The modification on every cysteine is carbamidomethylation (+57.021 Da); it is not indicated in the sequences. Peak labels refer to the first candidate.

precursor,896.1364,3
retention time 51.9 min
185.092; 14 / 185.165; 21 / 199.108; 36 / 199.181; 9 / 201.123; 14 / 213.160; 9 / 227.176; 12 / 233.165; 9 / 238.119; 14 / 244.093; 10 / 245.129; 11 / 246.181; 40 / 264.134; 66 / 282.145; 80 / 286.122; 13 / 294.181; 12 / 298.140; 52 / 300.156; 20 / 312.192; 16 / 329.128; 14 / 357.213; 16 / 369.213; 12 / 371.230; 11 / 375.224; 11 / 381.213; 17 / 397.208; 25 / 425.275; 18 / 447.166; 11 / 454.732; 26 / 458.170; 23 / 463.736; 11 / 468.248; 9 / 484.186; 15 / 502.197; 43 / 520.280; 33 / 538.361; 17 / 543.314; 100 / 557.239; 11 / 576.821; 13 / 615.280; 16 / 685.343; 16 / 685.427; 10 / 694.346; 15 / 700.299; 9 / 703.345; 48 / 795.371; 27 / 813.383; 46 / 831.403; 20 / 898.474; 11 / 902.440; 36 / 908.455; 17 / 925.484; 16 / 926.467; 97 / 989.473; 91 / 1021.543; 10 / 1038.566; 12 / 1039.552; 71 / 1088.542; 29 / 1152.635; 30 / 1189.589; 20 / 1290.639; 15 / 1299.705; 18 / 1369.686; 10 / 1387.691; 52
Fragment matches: 246.181 y2 +VK; 375.224 y3 +E; 543.314 y5 +PA; 703.345 y6 +C; 831.403 y7 +Q; 902.440 y8 +A; 989.473 y9 +S; 1088.542 y10 +V; 1189.589 y11 +T; 1290.639 y12 +T; 1387.691 y13 +P; 694.346 y13 2+; 615.280 b6; 813.383 b8 +PT; 926.467 b9 +I; 1039.552 b10 +L; 1152.635 b11 +L; 1299.705 b12 +F; 357.213 y3-H2O; 1369.686 y13-H2O; 795.371 b8-H2O; 908.455 b9-H2O; 1021.543 b10-H2O; 898.474 a9; 199.108 internal PT; 199.181 internal IL-CO; 201.123 internal TV; 227.176 internal IL; 245.129 internal FP; 282.145 internal PTT-H2O; 286.122 internal PGM; 294.181 internal PTI-H2O; 298.140 internal PAE; 300.156 internal PTT; 312.192 internal PTI; 329.128 internal CPA; 397.208 internal PAEV; 425.275 internal PTIL; 447.166 internal SAQC; 458.170 internal CPAE; 502.197 internal PGMSQ(deam); 538.361 internal PTILL; 685.427 internal PTILLF
Candidate sequences:
- IPGMSQ(deam)PTILLFPTTVSAQCPAEVK | 90%
Modified residues: deamidation on Q6
Formula: C120H196N28O37S2
Intensity explained: 78%
Cleavages seen: 16 of 24
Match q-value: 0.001
Residues whose order the peaks leave open: I1-Q6, P7-T8, P21-A22, V24-K25

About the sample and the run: Experimental condition: organism: Vibrio anguillarum. The proteins were cleaved with trypsin. These are HCD spectra acquired on Q Exactive.